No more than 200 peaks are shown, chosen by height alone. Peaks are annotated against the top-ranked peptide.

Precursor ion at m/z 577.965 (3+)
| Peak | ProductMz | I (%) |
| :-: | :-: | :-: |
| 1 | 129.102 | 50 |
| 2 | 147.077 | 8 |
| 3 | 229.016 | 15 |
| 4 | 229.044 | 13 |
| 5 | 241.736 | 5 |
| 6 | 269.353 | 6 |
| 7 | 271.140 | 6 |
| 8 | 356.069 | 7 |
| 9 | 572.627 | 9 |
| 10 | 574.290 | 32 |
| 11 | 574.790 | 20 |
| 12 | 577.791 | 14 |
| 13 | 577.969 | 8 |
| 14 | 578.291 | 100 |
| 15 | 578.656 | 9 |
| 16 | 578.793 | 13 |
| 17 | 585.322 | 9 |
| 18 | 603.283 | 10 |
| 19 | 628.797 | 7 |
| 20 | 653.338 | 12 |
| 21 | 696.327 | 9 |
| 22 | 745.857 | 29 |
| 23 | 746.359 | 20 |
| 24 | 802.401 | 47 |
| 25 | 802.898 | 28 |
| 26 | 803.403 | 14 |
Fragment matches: 147.08 (y1 +Q) | 574.29 (y9 2+) | 696.33 (y11 2+ +ED) | 745.86 (y12 2+ +V) | 802.40 (y13 2+ +L) | 585.32 (b5) | 577.97 (parent 3+) | 574.79 (y9 2+ isotope) | 746.36 (y12 2+ isotope) | 802.90 (y13 2+ isotope) | 803.40 (y13 2+ 2nd isotope)
Best match: KLVEDLRTRESEEQ 90%
PTMs: none; Chemical formula: C71H122N22O28; Monoisotopic mass: 1730.8799 Da; Bonds covered: 5 of 13; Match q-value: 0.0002; Taxon: Homo sapiens; Precursor neutral mass: 1730.873 Da

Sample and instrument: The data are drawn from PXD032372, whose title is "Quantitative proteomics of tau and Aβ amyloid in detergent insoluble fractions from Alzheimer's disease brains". Sample: Homo sapiens. The sample: material: frontal cortex; clinical group: Alzheimer's disease. Protease for the digest: Lys-N. How were the spectra acquired? On Orbitrap Eclipse, using HCD.